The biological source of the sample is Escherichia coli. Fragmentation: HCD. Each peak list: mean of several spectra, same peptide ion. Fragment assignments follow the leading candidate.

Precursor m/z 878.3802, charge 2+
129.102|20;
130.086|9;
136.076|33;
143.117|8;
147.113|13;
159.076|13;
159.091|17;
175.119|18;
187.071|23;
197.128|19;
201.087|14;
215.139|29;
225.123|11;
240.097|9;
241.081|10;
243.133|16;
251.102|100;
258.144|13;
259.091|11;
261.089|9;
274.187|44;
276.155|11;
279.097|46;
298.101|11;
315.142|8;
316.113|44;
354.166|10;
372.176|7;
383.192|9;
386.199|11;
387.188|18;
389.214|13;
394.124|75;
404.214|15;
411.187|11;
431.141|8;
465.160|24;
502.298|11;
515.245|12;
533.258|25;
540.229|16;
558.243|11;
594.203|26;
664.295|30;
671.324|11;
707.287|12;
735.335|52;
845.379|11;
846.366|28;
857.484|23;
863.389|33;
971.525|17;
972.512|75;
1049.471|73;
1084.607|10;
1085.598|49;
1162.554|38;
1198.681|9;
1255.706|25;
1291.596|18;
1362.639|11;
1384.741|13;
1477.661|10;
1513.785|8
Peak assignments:
251.102: a_2
394.124: b_3
1049.471: y_8
735.335: y_6
279.097: b_2
316.113: internal DAE
1162.554: y_9
136.076: imm. Y
863.389: y_7
664.295: y_5
215.139: internal EL-CO
846.366: y_7-NH3
594.203: b_5
533.258: y_4
465.160: b_4
187.071: internal DA
129.102: y_1-H2O
1291.596: y_10
387.188: y_3-NH3
159.091: imm. W
243.133: internal EL
404.214: y_3
201.087: internal AE
159.076: internal DA-CO
147.113: y_1
258.144: y_2-H2O
707.287: b_6
515.245: y_4-H2O
386.199: y_3-H2O
845.379: y_7-H2O
225.123: internal EL-H2O
298.101: internal DAE-H2O
1362.639: y_11
276.155: y_2
1477.661: y_12
130.086: y_1-NH3
261.089: b_2-H2O
315.142: internal WQ
Candidates:
  DYDAELWQAMEQEK: very high, 99%
Modified residues: none
Theoretical neutral mass: 1754.7458 Da
Explained intensity: 68%
Cleavages seen: 12 of 13
Taxon: Escherichia coli
Residues the ladder does not order: D1-Y2